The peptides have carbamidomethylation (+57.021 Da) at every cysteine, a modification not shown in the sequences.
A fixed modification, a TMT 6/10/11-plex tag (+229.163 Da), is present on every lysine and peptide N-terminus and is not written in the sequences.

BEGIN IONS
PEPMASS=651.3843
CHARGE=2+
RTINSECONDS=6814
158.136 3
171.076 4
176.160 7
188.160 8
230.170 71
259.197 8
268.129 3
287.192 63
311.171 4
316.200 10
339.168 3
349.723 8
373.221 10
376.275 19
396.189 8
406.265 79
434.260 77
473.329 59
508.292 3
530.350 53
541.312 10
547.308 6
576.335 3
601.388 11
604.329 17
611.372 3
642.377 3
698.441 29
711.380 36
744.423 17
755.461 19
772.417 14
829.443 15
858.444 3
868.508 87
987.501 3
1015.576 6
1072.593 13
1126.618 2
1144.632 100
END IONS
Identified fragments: 376.275 [y1 +K]; 473.329 [y2 +P]; 530.350 [y3 +G]; 601.388 [y4 +A]; 698.441 [y5 +P]; 349.723 [y5^2]; 755.461 [y6 +G]; 1015.576 [y8 +YP]; 508.292 [y8^2]; 287.192 [b1 +G]; 547.308 [b3 +YP]; 604.329 [b4 +G]; 772.417 [b6 +PA]; 829.443 [b7 +G]; 259.197 [a1]; 576.335 [a4]; 744.423 [a6]; 642.377 [precursor-18^2]; 230.170 [tag ion]
Assignment: GYPGPAGPK (confidence 99%)
Modified residues: only the fixed ones; Calculated mass: 1300.7545 Da; Error: -0.4 ppm; Bond coverage: 7 of 8; Taxon: Homo sapiens; Measured neutral mass: 1300.754 Da

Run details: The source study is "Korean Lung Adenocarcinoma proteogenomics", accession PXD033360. The sample was obtained from Homo sapiens. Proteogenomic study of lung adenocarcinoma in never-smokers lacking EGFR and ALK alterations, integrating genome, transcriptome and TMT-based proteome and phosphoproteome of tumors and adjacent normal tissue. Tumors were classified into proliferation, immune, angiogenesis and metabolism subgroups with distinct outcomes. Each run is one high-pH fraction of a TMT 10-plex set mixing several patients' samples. Sample details: material: lung tissue; clinical group: never-smoker lung adenocarcinoma without EGFR or ALK alteration; extract: tryptic peptides, high-pH reversed-phase fraction, global proteome; fraction: 12. For digestion, trypsin was used. Spectra from Q Exactive, fragmentation method HCD.